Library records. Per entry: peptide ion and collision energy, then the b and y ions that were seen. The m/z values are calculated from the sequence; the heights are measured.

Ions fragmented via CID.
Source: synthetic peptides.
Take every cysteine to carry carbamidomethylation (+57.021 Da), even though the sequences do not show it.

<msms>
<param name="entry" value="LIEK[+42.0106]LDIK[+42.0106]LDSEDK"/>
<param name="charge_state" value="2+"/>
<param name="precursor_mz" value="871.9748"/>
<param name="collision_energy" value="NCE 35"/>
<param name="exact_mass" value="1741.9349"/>
<mzs>262.140 356.218 391.182 438.719 478.214 495.261 519.316 526.324 552.775 575.858 593.241 609.317 633.371 639.408 676.887 694.369 706.325 741.409 754.435 758.891 798.922 815.433 876.431 989.515 1037.624 1104.542 1150.708 1217.626 1265.735 1352.767 1387.731 1481.810 1516.774 1596.837</mzs>
<intensities>5 7 5 2 25 2 2 33 2 5 51 4 2 31 5 14 54 15 29 40 8 10 10 30 39 100 27 53 15 5 17 6 11 11</intensities>
<ion>"y2" "b3" "y3" "y7++" "y4" "y8++" "b8++" "b4" "y9++" "b9++" "y5" "y10++" "b10++" "b5" "b11++" "y11++" "y6" "b12++" "b6" "y12++" "b13++" "y13++" "y7" "y8" "b8" "y9" "b9" "y10" "b10" "b11" "y11" "b12" "y12" "b13"</ion>
</msms>

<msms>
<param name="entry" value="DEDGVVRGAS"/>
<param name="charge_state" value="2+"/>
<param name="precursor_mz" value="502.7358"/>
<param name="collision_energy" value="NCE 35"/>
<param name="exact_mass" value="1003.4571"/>
<mzs>234.108 245.077 360.104 380.701 386.185 390.210 414.696 417.125 445.222 450.215 489.278 516.194 588.346 615.262 645.368 760.395 771.363 828.385 899.422</mzs>
<intensities>3 29 13 5 3 30 4 10 6 85 100 41 8 19 18 49 20 3 26</intensities>
<ion>"y3" "b2" "b3" "y8++" "b7++" "y4" "b8++" "b4" "y9++" "b9++" "y5" "b5" "y6" "b6" "y7" "y8" "b7" "b8" "b9"</ion>
</msms>

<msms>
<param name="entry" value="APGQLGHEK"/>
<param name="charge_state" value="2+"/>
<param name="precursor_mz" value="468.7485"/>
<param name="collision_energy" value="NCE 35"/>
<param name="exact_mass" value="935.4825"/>
<mzs>147.113 169.097 226.119 276.155 354.177 356.193 384.704 395.696 413.214 433.230 524.283 583.320 661.342 711.378 768.400 790.384</mzs>
<intensities>7 6 6 7 9 2 24 2 6 100 4 41 11 6 30 11</intensities>
<ion>"y1" "b2" "b3" "y2" "b4" "y6++" "y7++" "b8++" "y3" "y8++" "b6" "y5" "b7" "y6" "y7" "b8"</ion>
</msms>

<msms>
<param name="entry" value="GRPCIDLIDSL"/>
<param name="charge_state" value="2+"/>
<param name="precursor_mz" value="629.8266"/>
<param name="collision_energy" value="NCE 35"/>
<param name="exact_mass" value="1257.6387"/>
<mzs>214.130 219.134 334.161 406.708 447.245 463.250 471.213 520.763 560.329 564.279 584.297 601.316 675.356 699.324 788.440 812.408 925.492 1040.519 1045.523 1127.551</mzs>
<intensities>5 10 12 4 6 29 3 17 3 100 14 9 5 7 2 24 64 26 12 4</intensities>
<ion>"b2" "y2" "y3" "b7++" "y4" "b8++" "b4" "b9++" "y5" "b10++" "b5" "y10++" "y6" "b6" "y7" "b7" "b8" "b9" "y9" "b10"</ion>
</msms>

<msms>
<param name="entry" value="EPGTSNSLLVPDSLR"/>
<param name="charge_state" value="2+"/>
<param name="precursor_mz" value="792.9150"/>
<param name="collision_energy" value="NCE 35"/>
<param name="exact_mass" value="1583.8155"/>
<mzs>375.235 586.247 587.315 651.357 673.279 679.867 686.383 728.394 799.467 899.447 912.551 998.515 999.583 1113.626 1200.658 1301.706</mzs>
<intensities>6 1 100 8 4 1 41 2 12 3 5 9 9 5 4 1</intensities>
<ion>"y3" "b6" "y5" "y12++" "b7" "y13++" "y6" "y14++" "y7" "b9" "y8" "b10" "y9" "y10" "y11" "y12"</ion>
</msms>

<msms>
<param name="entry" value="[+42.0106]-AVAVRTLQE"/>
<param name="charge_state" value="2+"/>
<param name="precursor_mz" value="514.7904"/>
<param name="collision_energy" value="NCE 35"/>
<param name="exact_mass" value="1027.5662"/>
<mzs>148.060 213.123 270.169 276.119 284.160 373.214 377.235 383.229 389.203 408.732 441.264 458.267 490.251 539.330 640.378 646.352 745.420 753.462 816.457 881.520 915.526</mzs>
<intensities>6 13 13 36 22 3 29 27 10 12 62 73 17 28 14 29 23 100 16 97 7</intensities>
<ion>"y1" "b2" "b5++" "y2" "b3" "y6++" "b7++" "b4" "y3" "y7++" "b8++" "y8++" "y4" "b5" "b6" "y5" "y6" "b7" "y7" "b8" "y8"</ion>
</msms>

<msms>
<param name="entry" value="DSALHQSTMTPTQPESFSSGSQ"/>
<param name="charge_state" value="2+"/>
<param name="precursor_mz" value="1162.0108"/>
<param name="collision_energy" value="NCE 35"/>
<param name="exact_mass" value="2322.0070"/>
<mzs>465.194 524.246 612.262 652.305 699.294 739.337 840.385 925.390 971.425 973.433 1016.949 1025.463 1045.460 1053.448 1060.981 1072.473 1088.976 1104.497 1251.549 1270.573 1352.596 1398.632 1483.637 1584.685 1624.727 1711.759 1858.828 1945.860</mzs>
<intensities>4 2 3 3 5 3 4 100 26 4 2 2 4 8 2 56 6 2 75 9 35 82 3 3 7 2 6 2</intensities>
<ion>"y5" "b5" "y6" "b6" "y7" "b7" "b8" "y9" "b9" "b18++" "b19++" "y19++" "b20++" "y10" "y20++" "b10" "b21++" "y21++" "y12" "b12" "y13" "b13" "y14" "y15" "b15" "b16" "b17" "b18"</ion>
</msms>

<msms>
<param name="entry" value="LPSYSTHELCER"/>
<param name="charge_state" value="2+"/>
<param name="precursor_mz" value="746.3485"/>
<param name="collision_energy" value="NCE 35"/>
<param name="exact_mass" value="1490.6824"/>
<mzs>298.176 304.162 422.193 461.239 464.192 472.716 516.232 548.271 577.276 597.764 641.280 649.319 659.293 689.806 706.319 786.378 843.378 915.421 944.425 1028.505 1031.458 1188.535 1194.521 1281.553 1317.578 1378.606</mzs>
<intensities>2 2 3 3 9 2 4 2 18 17 43 2 2 100 30 6 29 10 20 6 33 2 13 17 5 1</intensities>
<ion>"b3" "y2" "y6++" "b4" "y3" "y7++" "y8++" "b5" "y4" "y9++" "y10++" "b6" "b11++" "y11++" "y5" "b7" "y6" "b8" "y7" "b9" "y8" "b10" "y9" "y10" "b11" "y11"</ion>
</msms>

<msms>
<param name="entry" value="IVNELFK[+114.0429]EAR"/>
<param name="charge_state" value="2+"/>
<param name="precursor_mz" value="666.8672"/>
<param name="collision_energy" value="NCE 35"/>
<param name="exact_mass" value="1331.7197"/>
<mzs>213.160 246.156 327.203 375.199 439.248 456.245 479.771 503.769 544.293 560.791 569.329 579.811 610.325 617.337 716.398 764.405 877.489 958.536 1006.532 1087.578 1120.575 1158.615</mzs>
<intensities>6 17 8 32 8 21 1 5 1 100 22 2 72 61 13 100 48 20 20 14 40 18</intensities>
<ion>"b2" "y2" "b3" "y3" "y6++" "b4" "b7++" "y7++" "b8++" "y8++" "b5" "b9++" "y9++" "y4" "b6" "y5" "y6" "b7" "y7" "b8" "y8" "b9"</ion>
</msms>

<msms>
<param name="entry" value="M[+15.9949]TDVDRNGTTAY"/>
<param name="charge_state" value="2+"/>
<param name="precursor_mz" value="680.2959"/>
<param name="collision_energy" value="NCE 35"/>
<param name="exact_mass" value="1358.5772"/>
<mzs>249.090 253.118 354.166 364.117 455.214 463.186 498.741 503.717 512.235 554.240 578.213 589.759 626.278 734.314 782.379 848.357 897.406 905.378 996.474 1006.426 1107.474 1111.501 1178.511</mzs>
<intensities>10 21 15 8 4 15 2 4 6 44 10 100 10 12 15 17 35 10 12 42 33 12 10</intensities>
<ion>"b2" "y2" "y3" "b3" "y4" "b4" "y9++" "b9++" "y5" "b10++" "b5" "b11++" "y6" "b6" "y7" "b7" "y8" "b8" "y9" "b9" "b10" "y10" "b11"</ion>
</msms>

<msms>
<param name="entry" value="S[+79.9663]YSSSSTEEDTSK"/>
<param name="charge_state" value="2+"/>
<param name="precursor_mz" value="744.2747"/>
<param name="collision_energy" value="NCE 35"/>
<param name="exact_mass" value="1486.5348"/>
<mzs>234.145 331.069 335.193 354.656 418.101 448.696 450.219 492.212 505.133 535.728 579.262 592.165 660.776 679.197 708.305 780.245 809.352 896.384 909.287 983.416 1038.330 1070.448 1153.357 1157.480 1254.405 1341.437</mzs>
<intensities>9 56 11 5 46 2 40 2 14 3 63 14 12 6 61 3 54 100 5 93 8 99 17 87 7 1</intensities>
<ion>"y2" "b2" "y3" "y6++" "b3" "y8++" "y4" "y9++" "b4" "y10++" "y5" "b5" "y12++" "b6" "y6" "b7" "y7" "y8" "b8" "y9" "b9" "y10" "b10" "y11" "b11" "b12"</ion>
</msms>

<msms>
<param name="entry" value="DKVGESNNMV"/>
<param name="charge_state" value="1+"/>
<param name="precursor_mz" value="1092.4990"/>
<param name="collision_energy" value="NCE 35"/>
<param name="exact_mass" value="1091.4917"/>
<mzs>343.198 400.219 529.262 564.245 616.294 693.287 730.337 750.309 844.380 849.377 975.420 977.472</mzs>
<intensities>3 2 23 3 29 3 21 19 38 31 93 100</intensities>
<ion>"b3" "b4" "b5" "y5" "b6" "y6" "b7" "y7" "b8" "y8" "b9" "y9"</ion>
</msms>